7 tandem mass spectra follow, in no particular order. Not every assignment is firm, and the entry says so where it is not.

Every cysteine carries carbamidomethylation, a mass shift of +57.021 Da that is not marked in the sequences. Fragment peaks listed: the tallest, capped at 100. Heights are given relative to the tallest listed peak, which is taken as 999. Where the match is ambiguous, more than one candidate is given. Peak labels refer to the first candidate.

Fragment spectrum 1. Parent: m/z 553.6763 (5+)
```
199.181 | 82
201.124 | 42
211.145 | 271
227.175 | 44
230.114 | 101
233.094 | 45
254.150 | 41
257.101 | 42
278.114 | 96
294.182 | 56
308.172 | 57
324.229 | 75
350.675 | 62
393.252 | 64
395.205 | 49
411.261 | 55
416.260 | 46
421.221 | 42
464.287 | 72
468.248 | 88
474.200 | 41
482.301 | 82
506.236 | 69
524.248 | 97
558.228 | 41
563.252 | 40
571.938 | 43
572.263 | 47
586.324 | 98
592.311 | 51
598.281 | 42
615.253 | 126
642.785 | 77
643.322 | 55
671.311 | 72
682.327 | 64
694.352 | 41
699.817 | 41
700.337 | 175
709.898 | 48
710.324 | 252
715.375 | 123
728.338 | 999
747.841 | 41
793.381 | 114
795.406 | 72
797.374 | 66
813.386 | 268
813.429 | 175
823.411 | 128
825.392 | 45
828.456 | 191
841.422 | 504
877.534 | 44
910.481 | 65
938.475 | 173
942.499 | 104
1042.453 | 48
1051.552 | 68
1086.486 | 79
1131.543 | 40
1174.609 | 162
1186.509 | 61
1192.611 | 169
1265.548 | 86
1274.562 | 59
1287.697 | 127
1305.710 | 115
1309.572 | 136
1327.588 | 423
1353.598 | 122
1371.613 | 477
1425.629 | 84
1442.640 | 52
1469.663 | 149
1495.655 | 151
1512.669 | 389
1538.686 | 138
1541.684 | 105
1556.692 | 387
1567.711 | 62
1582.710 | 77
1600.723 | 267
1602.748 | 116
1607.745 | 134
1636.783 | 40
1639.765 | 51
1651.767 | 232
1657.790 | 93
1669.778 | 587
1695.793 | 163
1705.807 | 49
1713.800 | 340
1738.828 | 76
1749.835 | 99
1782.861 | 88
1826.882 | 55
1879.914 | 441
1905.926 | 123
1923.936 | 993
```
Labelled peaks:
| m/z | ion |
|---|---|
| 294.182 | y2 |
| 468.248 | y4 |
| 1086.486 | y10 |
| 1274.562 | y12 |
| 1371.613 | y13 |
| 1442.640 | y14 |
| 1600.723 | y16 |
| 1713.800 | y17 |
| 1826.882 | y18 |
| 1923.936 | y19 |
| 308.172 | b3 |
| 395.205 | b4 |
| 524.248 | b5 |
| 671.311 | b6 |
| 728.338 | b7 |
| 841.422 | b8 |
| 938.475 | b9 |
| 1051.552 | b10 |
| 1353.598 | y13-H2O |
| 1425.629 | y14-NH3 |
| 1582.710 | y16-H2O |
| 1695.793 | y17-H2O |
| 1905.926 | y19-H2O |
| 506.236 | b5-H2O |
| 710.324 | b7-H2O |
| 823.411 | b8-H2O |
| 643.322 | a6 |
| 813.429 | a8 |
| 910.481 | a9 |
| 199.181 | int. IL-CO |
| 201.124 | int. LS |
| 211.145 | int. LP |
| 227.175 | int. IL |
| 230.114 | int. SAA |
| 324.229 | int. LPI |
| 411.261 | int. PILS |
| 482.301 | int. PILSA |
Suggested sequence: LGHSEFGLPILSAAPSTPGTPVESSFK, carrying a calcium ion in place of two protons (+37.947 Da) at an undetermined site
Assignment confidence: probable

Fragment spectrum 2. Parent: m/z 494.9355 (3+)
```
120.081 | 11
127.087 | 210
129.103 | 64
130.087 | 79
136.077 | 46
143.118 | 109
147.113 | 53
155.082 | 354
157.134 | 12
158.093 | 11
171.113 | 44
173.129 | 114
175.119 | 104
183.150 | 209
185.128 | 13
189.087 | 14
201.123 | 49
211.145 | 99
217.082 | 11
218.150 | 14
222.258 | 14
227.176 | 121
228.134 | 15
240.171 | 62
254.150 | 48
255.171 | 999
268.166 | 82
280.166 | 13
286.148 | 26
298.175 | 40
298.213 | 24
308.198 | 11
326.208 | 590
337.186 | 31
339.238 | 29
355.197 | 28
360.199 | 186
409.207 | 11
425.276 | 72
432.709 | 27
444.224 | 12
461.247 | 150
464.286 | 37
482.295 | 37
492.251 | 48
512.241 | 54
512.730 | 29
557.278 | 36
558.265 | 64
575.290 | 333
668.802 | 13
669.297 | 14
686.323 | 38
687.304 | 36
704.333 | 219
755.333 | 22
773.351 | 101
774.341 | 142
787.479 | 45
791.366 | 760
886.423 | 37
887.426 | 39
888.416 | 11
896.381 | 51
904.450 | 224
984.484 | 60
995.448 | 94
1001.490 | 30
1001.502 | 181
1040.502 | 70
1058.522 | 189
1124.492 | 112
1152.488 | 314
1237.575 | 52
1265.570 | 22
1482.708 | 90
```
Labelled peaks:
| m/z | ion |
|---|---|
| 175.119 | y1 |
| 360.199 | y3 |
| 461.247 | y4 |
| 575.290 | y5 |
| 704.333 | y6 |
| 791.366 | y7 |
| 904.450 | y8 |
| 1001.502 | y9 |
| 1058.522 | y10 |
| 255.171 | b2 |
| 326.208 | b3 |
| 425.276 | b4 |
| 482.295 | b5 |
| 158.093 | y1-NH3 |
| 286.148 | y2-NH3 |
| 444.224 | y4-NH3 |
| 557.278 | y5-H2O |
| 558.265 | y5-NH3 |
| 686.323 | y6-H2O |
| 687.304 | y6-NH3 |
| 773.351 | y7-H2O |
| 774.341 | y7-NH3 |
| 887.426 | y8-NH3 |
| 984.484 | y9-NH3 |
| 492.251 | y9-H2O++ |
| 308.198 | b3-H2O |
| 464.286 | b5-H2O |
| 227.176 | a2 |
| 298.213 | a3 |
| 127.087 | int. GP-CO |
| 143.118 | int. AV-CO |
| 155.082 | int. GP |
| 157.134 | int. LA-CO |
| 171.113 | int. AV |
| 173.129 | int. LS-CO |
| 183.150 | int. PL-CO |
| 185.128 | int. LA |
| 189.087 | int. SE-CO |
| 201.123 | int. LS |
| 211.145 | int. PL |
| 217.082 | int. SE |
| 228.134 | int. AVG |
| 254.150 | int. VGP |
| 268.166 | int. GPL |
| 280.166 | int. PLS-H2O |
| 298.175 | int. PLS |
| 355.197 | int. GPLS |
Suggested sequence: (fo)-LLAVGPLSENTGQR
Assignment confidence: probable
Mass error: +0.6 ppm

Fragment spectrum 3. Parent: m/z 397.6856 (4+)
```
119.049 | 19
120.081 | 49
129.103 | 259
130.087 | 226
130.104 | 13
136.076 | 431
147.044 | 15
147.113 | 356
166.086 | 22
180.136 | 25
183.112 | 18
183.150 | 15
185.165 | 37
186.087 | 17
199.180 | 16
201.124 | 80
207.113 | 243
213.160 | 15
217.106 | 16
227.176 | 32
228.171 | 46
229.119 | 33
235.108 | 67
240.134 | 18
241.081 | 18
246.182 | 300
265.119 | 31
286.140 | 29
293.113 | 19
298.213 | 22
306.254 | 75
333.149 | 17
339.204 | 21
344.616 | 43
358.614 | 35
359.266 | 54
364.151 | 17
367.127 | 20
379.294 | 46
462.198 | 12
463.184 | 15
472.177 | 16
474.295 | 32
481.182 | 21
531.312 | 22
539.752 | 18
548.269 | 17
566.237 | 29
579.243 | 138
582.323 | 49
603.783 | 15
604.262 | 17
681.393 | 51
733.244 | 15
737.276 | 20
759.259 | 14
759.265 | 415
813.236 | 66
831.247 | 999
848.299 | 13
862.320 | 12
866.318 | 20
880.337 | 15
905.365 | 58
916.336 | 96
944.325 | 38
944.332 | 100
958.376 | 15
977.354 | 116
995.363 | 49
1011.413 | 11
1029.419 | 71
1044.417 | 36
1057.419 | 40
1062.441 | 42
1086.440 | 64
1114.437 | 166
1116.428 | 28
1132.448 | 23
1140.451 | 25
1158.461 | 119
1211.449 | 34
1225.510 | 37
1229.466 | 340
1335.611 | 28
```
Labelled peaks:
| m/z | ion |
|---|---|
| 147.113 | y1 |
| 246.182 | y2 |
| 359.266 | y3 |
| 180.136 | y3++ |
| 474.295 | y4 |
| 531.312 | y5 |
| 235.108 | b2 |
| 364.151 | b3 |
| 831.247 | b7 |
| 944.332 | b8 |
| 1057.419 | b9 |
| 1114.437 | b10 |
| 1229.466 | b11 |
| 129.103 | y1-H2O |
| 130.087 | y1-NH3 |
| 228.171 | y2-H2O |
| 603.783 | y11-H2O++ |
| 1335.611 | y12-H2O |
| 813.236 | b7-H2O |
| 1211.449 | b11-H2O |
| 207.113 | a2 |
| 916.336 | a8 |
| 1029.419 | a9 |
| 1086.440 | a10 |
| 185.165 | int. IV-CO |
| 186.087 | int. AN |
| 199.180 | int. LL-CO |
| 201.124 | int. DL-CO |
| 213.160 | int. IV |
| 227.176 | int. LL |
| 229.119 | int. DL |
| 265.119 | int. YE-CO |
| 286.140 | int. LGD |
| 293.113 | int. YE |
| 136.076 | imm Y |
| 130.104 | y1-H2O iso1 |
Suggested sequence: AYEEANDLLGDIVK, carrying a calcium ion in place of two protons (+37.947 Da) at an undetermined site
Assignment confidence: probable

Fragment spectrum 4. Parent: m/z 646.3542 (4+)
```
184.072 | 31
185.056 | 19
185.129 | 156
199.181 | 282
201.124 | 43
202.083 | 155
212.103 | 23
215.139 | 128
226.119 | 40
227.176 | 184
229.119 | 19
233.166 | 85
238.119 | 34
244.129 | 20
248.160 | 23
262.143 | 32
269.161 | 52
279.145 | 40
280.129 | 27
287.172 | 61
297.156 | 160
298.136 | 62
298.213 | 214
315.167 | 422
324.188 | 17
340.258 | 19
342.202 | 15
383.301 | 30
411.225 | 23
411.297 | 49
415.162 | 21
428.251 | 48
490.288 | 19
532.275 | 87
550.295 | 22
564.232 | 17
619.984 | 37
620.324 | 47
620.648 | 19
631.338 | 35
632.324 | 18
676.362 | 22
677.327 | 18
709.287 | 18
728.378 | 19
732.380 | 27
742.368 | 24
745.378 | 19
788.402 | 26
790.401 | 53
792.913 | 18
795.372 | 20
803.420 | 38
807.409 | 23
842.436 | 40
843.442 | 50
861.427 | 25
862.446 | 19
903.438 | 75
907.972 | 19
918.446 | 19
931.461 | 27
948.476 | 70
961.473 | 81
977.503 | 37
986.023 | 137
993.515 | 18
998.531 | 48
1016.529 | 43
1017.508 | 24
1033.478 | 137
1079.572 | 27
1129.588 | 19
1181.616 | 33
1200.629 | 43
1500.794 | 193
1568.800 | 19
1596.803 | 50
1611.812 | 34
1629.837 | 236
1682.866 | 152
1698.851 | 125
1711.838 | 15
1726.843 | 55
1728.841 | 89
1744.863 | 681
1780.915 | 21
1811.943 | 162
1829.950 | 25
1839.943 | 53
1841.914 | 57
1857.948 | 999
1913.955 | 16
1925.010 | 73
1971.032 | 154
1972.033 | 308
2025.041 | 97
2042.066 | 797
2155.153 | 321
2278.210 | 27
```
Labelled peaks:
| m/z | ion |
|---|---|
| 262.143 | y2 |
| 532.275 | y5 |
| 631.338 | y6 |
| 745.378 | y7 |
| 842.436 | y8 |
| 1500.794 | y13 |
| 1629.837 | y14 |
| 1744.863 | y15 |
| 1857.948 | y16 |
| 619.984 | y16+++ |
| 1971.032 | y17 |
| 986.023 | y17++ |
| 2042.066 | y18 |
| 2155.153 | y19 |
| 202.083 | b2 |
| 315.167 | b3 |
| 428.251 | b4 |
| 244.129 | y2-H2O |
| 1611.812 | y14-H2O |
| 1726.843 | y15-H2O |
| 1839.943 | y16-H2O |
| 977.503 | y17-NH3++ |
| 2025.041 | y18-NH3 |
| 184.072 | b2-H2O |
| 185.056 | b2-NH3 |
| 297.156 | b3-H2O |
| 298.136 | b3-NH3 |
| 411.225 | b4-NH3 |
| 287.172 | a3 |
| 185.129 | int. LA |
| 199.181 | int. LI-CO |
| 201.124 | int. SL |
| 212.103 | int. PN |
| 227.176 | int. LI |
| 229.119 | int. LD |
| 298.213 | int. ILA |
| 340.258 | int. LIL |
| 342.202 | int. ILD |
| 411.297 | int. LILA |
| 620.324 | y16+++ iso1 |
| 1972.033 | y17 iso1 |
Suggested sequence: NSLILAILDEYRPNKPNVGNVS(fo)K
Assignment confidence: probable
Mass error: +0.5 ppm

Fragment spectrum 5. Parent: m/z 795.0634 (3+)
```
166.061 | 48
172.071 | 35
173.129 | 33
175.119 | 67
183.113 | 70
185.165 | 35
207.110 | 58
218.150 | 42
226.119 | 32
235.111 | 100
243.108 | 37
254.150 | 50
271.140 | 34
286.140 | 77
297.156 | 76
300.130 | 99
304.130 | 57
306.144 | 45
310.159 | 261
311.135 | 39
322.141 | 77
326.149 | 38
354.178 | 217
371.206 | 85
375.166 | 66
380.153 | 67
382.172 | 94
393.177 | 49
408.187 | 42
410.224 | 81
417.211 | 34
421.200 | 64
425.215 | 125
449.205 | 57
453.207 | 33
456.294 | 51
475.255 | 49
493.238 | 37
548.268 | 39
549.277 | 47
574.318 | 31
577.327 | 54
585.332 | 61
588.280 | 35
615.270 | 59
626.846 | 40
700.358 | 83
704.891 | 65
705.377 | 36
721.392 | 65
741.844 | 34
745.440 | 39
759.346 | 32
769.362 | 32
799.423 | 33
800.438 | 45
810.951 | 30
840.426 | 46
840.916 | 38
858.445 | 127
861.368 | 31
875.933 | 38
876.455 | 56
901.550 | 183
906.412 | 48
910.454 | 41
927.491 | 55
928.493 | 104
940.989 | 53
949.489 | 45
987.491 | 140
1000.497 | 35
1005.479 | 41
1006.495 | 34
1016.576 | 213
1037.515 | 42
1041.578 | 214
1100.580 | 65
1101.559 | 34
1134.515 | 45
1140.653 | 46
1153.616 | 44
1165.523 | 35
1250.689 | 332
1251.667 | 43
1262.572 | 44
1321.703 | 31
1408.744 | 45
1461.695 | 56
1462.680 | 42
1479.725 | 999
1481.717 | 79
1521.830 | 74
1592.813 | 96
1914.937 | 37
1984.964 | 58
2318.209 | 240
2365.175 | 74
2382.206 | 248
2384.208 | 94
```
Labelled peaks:
| m/z | ion |
|---|---|
| 218.150 | y2 |
| 475.255 | y4 |
| 574.318 | y5 |
| 721.392 | y6 |
| 858.445 | y7 |
| 987.491 | y8 |
| 1100.580 | y9 |
| 1479.725 | y13 |
| 1592.813 | y14 |
| 840.426 | y15++ |
| 875.933 | y16++ |
| 1984.964 | y18 |
| 243.108 | b3 |
| 300.130 | b4 |
| 1153.616 | y10-H2O |
| 1461.695 | y13-H2O |
| 1462.680 | y13-NH3 |
| 382.172 | b5-NH3 |
| 453.207 | b6-NH3 |
| 271.140 | int. NGV |
| 304.130 | int. YAS-H2O |
| 306.144 | int. AYA |
| 322.141 | int. YAS |
| 393.177 | int. AYAS |
| 493.238 | int. PD(-h2o)NAI |
Suggested sequence: GANGVAYASLPD(-h2o)NAIEHFVEQAK
Assignment confidence: likely

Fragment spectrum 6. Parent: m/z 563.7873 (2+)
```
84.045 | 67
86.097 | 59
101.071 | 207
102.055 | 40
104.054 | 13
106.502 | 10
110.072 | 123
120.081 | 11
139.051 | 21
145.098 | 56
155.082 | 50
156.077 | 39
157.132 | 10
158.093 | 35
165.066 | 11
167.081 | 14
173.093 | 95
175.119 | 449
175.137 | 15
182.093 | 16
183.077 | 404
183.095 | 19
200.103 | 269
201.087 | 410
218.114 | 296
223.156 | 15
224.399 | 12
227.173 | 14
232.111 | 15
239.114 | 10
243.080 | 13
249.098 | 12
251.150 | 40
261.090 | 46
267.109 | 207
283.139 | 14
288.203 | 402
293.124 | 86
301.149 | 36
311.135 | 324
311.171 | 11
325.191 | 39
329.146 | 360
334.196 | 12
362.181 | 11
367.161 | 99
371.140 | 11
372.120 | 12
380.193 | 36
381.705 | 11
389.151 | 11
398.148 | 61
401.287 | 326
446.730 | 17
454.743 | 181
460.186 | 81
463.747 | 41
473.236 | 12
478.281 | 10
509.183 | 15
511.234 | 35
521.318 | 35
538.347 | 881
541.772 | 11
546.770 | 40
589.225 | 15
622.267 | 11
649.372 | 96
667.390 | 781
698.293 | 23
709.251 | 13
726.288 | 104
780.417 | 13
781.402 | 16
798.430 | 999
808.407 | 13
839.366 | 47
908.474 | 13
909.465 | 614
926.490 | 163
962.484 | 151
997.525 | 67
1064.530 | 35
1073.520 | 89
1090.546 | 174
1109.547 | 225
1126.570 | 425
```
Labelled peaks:
| m/z | ion |
|---|---|
| 175.119 | y1 |
| 288.203 | y2 |
| 401.287 | y3 |
| 538.347 | y4 |
| 667.390 | y5 |
| 334.196 | y5++ |
| 798.430 | y6 |
| 926.490 | y7 |
| 463.747 | y7++ |
| 997.525 | y8 |
| 201.087 | b2 |
| 329.146 | b3 |
| 460.186 | b4 |
| 589.225 | b5 |
| 726.288 | b6 |
| 839.366 | b7 |
| 158.093 | y1-NH3 |
| 521.318 | y4-NH3 |
| 649.372 | y5-H2O |
| 325.191 | y5-H2O++ |
| 780.417 | y6-H2O |
| 781.402 | y6-NH3 |
| 908.474 | y7-H2O |
| 909.465 | y7-NH3 |
| 454.743 | y7-H2O++ |
| 183.077 | b2-H2O |
| 311.135 | b3-H2O |
| 102.055 | a1 |
| 173.093 | a2 |
| 301.149 | a3 |
| 698.293 | a6 |
| 1126.570 | precursor |
| 200.103 | int. AQ |
| 223.156 | int. HI-CO |
| 239.114 | int. EH-CO |
| 243.080 | int. ME-H2O |
| 249.098 | int. EH-H2O |
| 251.150 | int. HI |
| 261.090 | int. ME |
| 267.109 | int. EH |
| 362.181 | int. EHI-H2O |
| 371.140 | int. QME-H2O |
| 380.193 | int. EHI |
| 389.151 | int. QME |
| 398.148 | int. MEH |
| 511.234 | int. MEHI |
| 84.045 | imm E-H2O |
| 86.097 | imm L/I |
| 101.071 | imm Q |
| 104.054 | imm M |
| 110.072 | imm H |
Suggested sequence: (fo)-TAQMEHILR
Assignment confidence: probable
Mass error: -0.0 ppm

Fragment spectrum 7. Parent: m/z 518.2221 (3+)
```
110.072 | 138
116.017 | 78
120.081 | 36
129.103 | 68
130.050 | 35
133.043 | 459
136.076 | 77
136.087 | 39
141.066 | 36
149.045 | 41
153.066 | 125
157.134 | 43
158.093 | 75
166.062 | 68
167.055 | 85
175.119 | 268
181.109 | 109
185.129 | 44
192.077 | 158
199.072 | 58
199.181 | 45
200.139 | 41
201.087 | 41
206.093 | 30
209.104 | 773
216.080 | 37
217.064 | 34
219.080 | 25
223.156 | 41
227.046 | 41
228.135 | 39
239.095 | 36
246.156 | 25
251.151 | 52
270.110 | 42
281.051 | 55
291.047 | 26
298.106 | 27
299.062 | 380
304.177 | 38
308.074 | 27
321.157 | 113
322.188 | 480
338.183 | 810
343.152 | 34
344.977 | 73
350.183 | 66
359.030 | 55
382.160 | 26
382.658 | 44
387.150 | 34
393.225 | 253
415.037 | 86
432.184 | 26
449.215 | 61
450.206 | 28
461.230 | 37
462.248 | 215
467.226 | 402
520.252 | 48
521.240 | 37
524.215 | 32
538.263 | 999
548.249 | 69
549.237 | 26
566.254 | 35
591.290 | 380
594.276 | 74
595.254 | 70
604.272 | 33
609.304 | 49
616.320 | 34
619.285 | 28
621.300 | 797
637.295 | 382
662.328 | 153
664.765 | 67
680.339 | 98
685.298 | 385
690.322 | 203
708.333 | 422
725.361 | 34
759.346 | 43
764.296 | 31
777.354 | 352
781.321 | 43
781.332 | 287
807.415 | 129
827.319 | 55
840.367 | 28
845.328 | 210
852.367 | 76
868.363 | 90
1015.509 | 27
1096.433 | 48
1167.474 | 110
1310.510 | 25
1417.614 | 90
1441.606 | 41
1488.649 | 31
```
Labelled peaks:
| m/z | ion |
|---|---|
| 175.119 | y1 |
| 338.183 | y2 |
| 467.226 | y3 |
| 538.263 | y4 |
| 685.298 | y5 |
| 343.152 | y5++ |
| 845.328 | y6 |
| 209.104 | b2 |
| 322.188 | b3 |
| 393.225 | b4 |
| 637.295 | b6 |
| 708.333 | b7 |
| 868.363 | b8 |
| 158.093 | y1-NH3 |
| 321.157 | y2-NH3 |
| 449.215 | y3-H2O |
| 520.252 | y4-H2O |
| 521.240 | y4-NH3 |
| 621.300 | y5-CH4SO |
| 781.332 | y6-CH4SO |
| 827.319 | y6-H2O |
| 852.367 | y7-CH4SO |
| 1096.433 | y9-CH4SO |
| 1167.474 | y10-CH4SO |
| 1417.614 | y12-CH4SO |
| 304.177 | b3-H2O |
| 619.285 | b6-H2O |
| 690.322 | b7-H2O |
| 181.109 | a2 |
| 609.304 | a6 |
| 680.339 | a7 |
| 840.367 | a8 |
| 157.134 | int. IA-CO |
| 185.129 | int. IA |
| 201.087 | int. EA |
| 219.080 | int. M(ox)A |
| 223.156 | int. HI-CO |
| 251.151 | int. HI |
| 308.074 | int. CM(ox) |
| 387.150 | int. AS(fo)EA |
| 110.072 | imm H |
| 133.043 | imm C(cam) |
| 136.076 | imm Y |
Suggested sequence: AHIAS(fo)EACM(ox)AEYR
Assignment confidence: possible

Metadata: Sample from Sordaria macrospora. Enzymatic digestion was performed using trypsin. The peptides were measured on Q Exactive HF. Fragment peaks have been charge-reduced to 1+ wherever their charge could be determined.